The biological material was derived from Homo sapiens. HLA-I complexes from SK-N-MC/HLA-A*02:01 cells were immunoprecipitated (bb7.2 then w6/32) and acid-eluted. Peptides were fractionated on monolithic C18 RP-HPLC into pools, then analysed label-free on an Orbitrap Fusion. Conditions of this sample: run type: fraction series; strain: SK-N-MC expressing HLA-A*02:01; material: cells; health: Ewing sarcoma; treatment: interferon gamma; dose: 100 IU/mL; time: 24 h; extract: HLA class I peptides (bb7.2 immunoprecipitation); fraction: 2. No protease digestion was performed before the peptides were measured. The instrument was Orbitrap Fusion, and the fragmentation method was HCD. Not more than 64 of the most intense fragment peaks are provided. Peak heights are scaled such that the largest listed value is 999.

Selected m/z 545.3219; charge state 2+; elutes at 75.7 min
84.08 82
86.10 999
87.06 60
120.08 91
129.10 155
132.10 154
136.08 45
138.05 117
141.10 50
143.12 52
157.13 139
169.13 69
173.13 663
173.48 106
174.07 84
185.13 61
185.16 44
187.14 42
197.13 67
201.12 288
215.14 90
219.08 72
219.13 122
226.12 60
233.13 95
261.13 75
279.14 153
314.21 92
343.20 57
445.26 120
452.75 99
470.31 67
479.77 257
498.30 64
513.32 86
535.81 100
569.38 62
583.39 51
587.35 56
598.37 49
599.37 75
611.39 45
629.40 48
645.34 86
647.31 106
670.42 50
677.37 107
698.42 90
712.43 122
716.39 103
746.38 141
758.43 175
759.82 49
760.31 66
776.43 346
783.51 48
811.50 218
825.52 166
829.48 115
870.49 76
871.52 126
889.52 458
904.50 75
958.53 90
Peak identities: 132.10: y1; 279.14: y2; 677.37: y5; 776.43: y6; 889.52: y7; 445.26: y7++; 201.12: b2; 314.21: b3; 569.38: b5; 698.42: b6; 811.50: b7; 958.53: b8; 479.77: b8++; 215.14: y2-CH4SO; 261.13: y2-H2O; 712.43: y6-CH4SO; 758.43: y6-H2O; 825.52: y7-CH4SO; 173.13: a2; 670.42: a6; 783.51: a7; 513.32: p-CH4SO++; 498.30: IVRE internal; 86.10: imm L/I
Match: SLIVREIM(+15.99)L
Match probability: 98%
Molecular formula: C48H88N12O14S
Theoretical neutral mass: 1088.6264 Da
Bond coverage: 7 of 8
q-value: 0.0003
Source protein: WD repeat and coiled-coil-containing protein (WDCP, Q9H6R7)
Location: 425-433
Species: Homo sapiens